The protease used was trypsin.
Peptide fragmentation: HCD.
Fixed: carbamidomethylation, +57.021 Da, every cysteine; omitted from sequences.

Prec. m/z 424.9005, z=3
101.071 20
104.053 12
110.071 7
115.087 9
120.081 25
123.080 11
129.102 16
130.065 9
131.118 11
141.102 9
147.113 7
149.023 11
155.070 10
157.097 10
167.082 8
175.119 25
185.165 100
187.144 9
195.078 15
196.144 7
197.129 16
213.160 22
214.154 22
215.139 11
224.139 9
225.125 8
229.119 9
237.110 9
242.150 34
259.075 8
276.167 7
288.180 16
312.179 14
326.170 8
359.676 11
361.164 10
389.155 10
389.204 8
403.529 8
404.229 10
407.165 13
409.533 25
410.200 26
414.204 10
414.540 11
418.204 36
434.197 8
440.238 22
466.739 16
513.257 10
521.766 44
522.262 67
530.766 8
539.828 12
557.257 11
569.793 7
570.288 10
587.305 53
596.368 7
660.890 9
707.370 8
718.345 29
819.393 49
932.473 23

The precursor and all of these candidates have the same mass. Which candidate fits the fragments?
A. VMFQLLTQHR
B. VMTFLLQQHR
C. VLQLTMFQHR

Select C (VLQLTMFQHR).

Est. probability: 99%
Identified fragments:
  185.17 a2
  522.26 y8-NH3^2+
  587.31 y4
  819.39 y6
  521.77 y8-H2O^2+
  242.15 internal LQ
  718.35 y5
  410.20 y6^2+
  175.12 y1
  120.08 imm. F
  932.47 y7
  213.16 b2
  440.24 y3
  214.15 internal LQ-CO
  101.07 imm. Q
  466.74 y7^2+
  197.13 internal LT-H2O
  312.18 y2
  104.05 imm. M
  215.14 internal LT
  359.68 y5^2+
  187.14 internal LT-CO
  530.77 y8^2+
  110.07 imm. H